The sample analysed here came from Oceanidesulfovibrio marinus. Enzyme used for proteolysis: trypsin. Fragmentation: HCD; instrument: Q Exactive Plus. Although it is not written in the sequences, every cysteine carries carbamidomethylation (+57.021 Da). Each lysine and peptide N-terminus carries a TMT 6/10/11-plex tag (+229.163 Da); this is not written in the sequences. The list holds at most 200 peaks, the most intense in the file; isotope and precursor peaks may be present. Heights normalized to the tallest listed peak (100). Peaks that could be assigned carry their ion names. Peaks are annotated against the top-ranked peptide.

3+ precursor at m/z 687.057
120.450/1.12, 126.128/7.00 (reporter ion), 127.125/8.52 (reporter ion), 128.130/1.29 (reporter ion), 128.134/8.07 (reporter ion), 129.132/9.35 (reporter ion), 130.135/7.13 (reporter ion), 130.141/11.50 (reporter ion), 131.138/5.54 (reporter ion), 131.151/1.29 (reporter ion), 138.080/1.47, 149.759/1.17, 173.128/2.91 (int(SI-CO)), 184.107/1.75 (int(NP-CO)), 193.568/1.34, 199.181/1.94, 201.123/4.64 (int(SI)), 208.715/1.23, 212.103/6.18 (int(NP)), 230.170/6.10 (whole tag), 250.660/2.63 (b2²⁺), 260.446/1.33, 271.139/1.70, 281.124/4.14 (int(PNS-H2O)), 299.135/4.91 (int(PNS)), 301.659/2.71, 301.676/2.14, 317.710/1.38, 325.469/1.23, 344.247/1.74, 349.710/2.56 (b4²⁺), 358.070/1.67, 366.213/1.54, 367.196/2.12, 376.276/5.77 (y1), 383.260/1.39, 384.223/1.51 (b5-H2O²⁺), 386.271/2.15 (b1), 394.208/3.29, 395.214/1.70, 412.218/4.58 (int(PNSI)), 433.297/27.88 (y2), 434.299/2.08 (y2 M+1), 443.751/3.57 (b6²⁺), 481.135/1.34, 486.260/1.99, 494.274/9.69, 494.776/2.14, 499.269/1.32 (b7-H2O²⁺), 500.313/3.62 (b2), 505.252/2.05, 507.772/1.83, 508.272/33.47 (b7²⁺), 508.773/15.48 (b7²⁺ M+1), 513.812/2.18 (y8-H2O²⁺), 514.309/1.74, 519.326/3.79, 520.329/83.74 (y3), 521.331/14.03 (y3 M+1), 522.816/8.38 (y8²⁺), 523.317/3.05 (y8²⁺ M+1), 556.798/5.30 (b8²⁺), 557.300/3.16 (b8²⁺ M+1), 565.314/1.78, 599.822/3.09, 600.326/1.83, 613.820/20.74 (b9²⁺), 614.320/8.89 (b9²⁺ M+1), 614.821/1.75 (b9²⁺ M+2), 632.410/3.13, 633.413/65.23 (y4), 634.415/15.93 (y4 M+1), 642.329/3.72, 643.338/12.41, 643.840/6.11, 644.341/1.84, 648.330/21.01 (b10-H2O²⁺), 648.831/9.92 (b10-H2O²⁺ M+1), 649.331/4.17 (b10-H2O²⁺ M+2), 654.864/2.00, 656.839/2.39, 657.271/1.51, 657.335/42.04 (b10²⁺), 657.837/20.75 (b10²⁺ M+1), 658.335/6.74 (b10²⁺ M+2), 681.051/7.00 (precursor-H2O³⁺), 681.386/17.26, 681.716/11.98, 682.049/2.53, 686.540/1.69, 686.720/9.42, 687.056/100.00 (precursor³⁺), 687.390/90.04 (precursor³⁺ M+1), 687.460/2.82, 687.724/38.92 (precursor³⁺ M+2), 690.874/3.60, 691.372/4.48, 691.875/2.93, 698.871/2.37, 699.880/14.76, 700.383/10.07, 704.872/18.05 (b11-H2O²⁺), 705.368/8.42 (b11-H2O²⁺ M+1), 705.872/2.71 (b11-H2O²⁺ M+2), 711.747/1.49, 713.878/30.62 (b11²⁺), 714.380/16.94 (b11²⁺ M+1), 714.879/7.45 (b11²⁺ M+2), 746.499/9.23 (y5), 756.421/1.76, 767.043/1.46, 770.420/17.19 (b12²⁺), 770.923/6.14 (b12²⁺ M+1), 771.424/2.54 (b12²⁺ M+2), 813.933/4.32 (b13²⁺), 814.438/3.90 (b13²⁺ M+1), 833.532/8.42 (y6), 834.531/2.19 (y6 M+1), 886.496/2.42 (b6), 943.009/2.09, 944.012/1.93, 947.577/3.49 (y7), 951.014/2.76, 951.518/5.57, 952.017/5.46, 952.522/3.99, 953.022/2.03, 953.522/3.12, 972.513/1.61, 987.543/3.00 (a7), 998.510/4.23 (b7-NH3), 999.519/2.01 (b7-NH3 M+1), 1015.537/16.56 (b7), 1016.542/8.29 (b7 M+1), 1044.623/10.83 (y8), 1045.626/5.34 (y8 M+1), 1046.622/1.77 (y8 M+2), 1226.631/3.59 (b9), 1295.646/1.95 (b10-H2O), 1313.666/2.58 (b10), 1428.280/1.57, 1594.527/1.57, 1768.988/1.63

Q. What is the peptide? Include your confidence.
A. RNPTSTEPNSIISGK, confident

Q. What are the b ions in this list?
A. b1, b2, b4, b6, b7, b8, b9, b10, b11, b12 and b13.

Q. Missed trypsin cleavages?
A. The number of missed sites is 1: after R1.

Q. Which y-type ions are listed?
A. y1, y2, y3, y4, y5, y6, y7 and y8.

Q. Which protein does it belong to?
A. DNA ligase (DQK91_21210, A0A6P1ZC69), residues 173 to 187.